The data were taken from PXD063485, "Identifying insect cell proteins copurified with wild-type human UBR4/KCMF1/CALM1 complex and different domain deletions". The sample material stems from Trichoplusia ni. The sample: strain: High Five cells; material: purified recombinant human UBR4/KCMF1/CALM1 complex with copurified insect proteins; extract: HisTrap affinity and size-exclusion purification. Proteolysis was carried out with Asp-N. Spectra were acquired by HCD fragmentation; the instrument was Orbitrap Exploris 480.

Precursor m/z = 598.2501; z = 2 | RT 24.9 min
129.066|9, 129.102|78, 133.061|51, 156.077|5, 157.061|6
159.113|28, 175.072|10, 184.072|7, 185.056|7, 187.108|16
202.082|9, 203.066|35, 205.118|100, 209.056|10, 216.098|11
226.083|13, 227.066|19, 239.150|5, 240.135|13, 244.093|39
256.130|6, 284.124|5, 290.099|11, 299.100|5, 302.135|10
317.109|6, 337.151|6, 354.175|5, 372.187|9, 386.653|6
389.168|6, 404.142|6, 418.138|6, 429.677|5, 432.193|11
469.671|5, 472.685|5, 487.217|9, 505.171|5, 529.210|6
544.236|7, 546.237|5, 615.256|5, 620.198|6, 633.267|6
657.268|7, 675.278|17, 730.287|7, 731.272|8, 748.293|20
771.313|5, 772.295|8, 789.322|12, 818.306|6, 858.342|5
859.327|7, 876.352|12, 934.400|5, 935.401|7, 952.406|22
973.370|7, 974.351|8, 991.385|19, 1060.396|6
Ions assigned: y2 (205.12) | y9 (952.41) | b2 (244.09) | b3 (372.19) | b4 (487.22) | b5 (544.24) | b6 (675.28) | b7 (789.32) | b8 (876.35) | b9 (991.39) | y2-18 (187.11) | y3-18 (302.14) | y4-18 (389.17) | y9-18 (934.40) | b2-18 (226.08) | b2-17 (227.07) | b3-18 (354.18) | b6-18 (657.27) | b7-18 (771.31) | b7-17 (772.30) | b7-17^2 (386.65) | b8-18 (858.34) | b8-17 (859.33) | b8-18^2 (429.68) | b9-18 (973.37) | b9-17 (974.35) | b10-18 (1060.40) | a2 (216.10) | int(SD-28) (175.07) | int(NS-18) (184.07) | int(SD-18) (185.06) | int(NS) (202.08) | int(SD) (203.07) | int(SDS) (290.10) | int(NSD-18) (299.10) | int(NSD) (317.11) | int(NSDS) (404.14) | int(N(deam)GMN) (418.14) | int(KN(deam)GM) (432.19)
Top hit: DQKN(deam)GMNSDSV, probability 0.98
PTMs: deamidation on N4; Calculated monoisotopic mass: 1194.4823 Da; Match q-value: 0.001; Source protein: Histone deacetylase complex subunit SAP30 homolog (LOC113508515, A0A7E5X2H6); Species: Trichoplusia ni; Measured neutral mass: 1194.486 Da; Residues the ladder does not order: D1-Q2, S10-V11